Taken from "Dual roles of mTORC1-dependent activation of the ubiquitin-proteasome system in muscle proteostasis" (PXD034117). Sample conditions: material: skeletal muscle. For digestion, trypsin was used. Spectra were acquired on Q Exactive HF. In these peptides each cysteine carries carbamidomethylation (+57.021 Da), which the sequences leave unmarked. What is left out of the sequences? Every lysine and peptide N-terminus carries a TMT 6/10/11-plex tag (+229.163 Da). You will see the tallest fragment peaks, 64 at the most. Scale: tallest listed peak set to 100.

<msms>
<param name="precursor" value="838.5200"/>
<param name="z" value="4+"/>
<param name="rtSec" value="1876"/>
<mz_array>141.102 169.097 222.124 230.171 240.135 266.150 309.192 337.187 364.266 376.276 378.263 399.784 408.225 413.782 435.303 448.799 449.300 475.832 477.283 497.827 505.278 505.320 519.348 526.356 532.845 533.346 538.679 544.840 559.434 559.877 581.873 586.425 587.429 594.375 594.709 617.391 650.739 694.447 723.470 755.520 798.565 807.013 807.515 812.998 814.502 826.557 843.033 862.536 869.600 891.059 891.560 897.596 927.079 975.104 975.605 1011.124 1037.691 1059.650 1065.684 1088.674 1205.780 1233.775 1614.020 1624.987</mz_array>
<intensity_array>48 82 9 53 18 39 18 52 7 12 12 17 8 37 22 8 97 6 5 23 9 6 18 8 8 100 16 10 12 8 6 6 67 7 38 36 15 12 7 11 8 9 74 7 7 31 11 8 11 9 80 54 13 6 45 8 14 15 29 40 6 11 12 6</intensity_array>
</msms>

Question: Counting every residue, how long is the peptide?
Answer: It has 23 residues.

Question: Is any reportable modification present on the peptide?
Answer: The answer is no.

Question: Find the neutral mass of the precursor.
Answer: The neutral mass is 3350.051 Da, from (m/z − 1.00728) × 4.

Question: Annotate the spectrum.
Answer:
y1	376.276
y2	505.320
y5	1088.674
y5^2+	544.840
y6^2+	723.470
y8	1614.020
y8^2+	807.515
y8^3+	538.679
y9^2+	843.033
y10^2+	891.560
y10^3+	594.709
y11^2+	927.079
y12^2+	975.605
y12^3+	650.739
y13^2+	1011.124
y14^2+	1059.650
b1	587.429
b3	755.520
b3^2+	378.263
b4	826.557
b4^2+	413.782
b5	897.596
b5^2+	449.300
b6^2+	497.827
b7	1065.684
b7^2+	533.346
b8^2+	581.873
b9	1233.775
b9^2+	617.391
a1	559.434
a4	798.565
a5	869.600
a7	1037.691
a9	1205.780
int(PA-28)	141.102
int(PA)	169.097
int(PAA)	240.135
int(PAP)	266.150
int(APAP)	337.187
int(PAAAP)	408.225
int(PAPAPA)	505.278
int(PAK)	526.356
int(PAPAK)	694.447
whole tag	230.171

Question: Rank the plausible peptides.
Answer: KPAAAPAPAPAPAPAPAKPKEEK
Est. probability: 99%

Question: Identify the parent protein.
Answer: Myosin light chain 1/3, skeletal muscle isoform (Myl1, P05977), residues 9 to 31.